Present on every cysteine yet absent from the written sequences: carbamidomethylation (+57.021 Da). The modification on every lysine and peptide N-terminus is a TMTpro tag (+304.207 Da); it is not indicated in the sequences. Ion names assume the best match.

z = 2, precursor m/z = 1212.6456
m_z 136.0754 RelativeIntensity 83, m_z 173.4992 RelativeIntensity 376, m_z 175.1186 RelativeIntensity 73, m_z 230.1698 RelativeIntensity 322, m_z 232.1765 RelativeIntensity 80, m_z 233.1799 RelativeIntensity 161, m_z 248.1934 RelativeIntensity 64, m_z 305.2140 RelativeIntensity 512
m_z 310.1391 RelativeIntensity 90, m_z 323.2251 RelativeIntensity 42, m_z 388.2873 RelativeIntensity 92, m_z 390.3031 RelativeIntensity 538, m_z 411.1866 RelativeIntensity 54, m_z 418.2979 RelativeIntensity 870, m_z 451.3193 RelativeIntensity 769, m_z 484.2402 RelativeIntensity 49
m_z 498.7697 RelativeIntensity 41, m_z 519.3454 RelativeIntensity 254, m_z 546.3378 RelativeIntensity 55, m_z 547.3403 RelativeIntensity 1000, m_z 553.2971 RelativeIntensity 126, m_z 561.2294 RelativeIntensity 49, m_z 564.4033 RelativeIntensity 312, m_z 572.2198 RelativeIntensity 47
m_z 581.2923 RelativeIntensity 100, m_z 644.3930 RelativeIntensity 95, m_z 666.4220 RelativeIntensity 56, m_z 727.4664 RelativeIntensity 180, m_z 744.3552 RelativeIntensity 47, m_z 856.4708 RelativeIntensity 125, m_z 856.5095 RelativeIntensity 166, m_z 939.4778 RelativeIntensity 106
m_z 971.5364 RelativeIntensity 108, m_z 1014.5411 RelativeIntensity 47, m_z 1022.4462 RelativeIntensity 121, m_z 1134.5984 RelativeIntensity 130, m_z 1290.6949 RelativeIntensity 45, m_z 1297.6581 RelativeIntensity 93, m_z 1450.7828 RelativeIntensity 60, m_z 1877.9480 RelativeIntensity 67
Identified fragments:
mz,ion
451.3193,y1
564.4033,y2
727.4664,y3
856.5095,y4
971.5364,y5
1134.5984,y6
1297.6581,y7
1877.9480,y13
939.4778,y13^2
418.2979,b1
547.3403,b2
644.3930,b3
856.4708,b5
1014.5411,b7
1290.6949,b9
390.3031,a1
519.3454,a2
310.1391,internal PPD
411.1866,internal PPDT
484.2402,internal PDTGL
581.2923,internal PPDTGL
136.0754,immonium Y
305.2140,tag ion
Peptide call: IEPPDTGLYYDEYLK
Probability: 0.99
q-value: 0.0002 | Precursor neutral mass: 2423.277 Da

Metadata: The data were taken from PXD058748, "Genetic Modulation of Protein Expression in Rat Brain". In terms of species, the sample is from Rattus norvegicus. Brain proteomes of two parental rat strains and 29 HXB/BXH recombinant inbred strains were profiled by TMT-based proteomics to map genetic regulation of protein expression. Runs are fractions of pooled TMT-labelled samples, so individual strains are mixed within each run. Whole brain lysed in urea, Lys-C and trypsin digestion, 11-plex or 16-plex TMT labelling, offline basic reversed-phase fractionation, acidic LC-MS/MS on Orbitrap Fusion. Proteins were cut into peptides with trypsin. Which instrument and fragmentation? Orbitrap Fusion and HCD.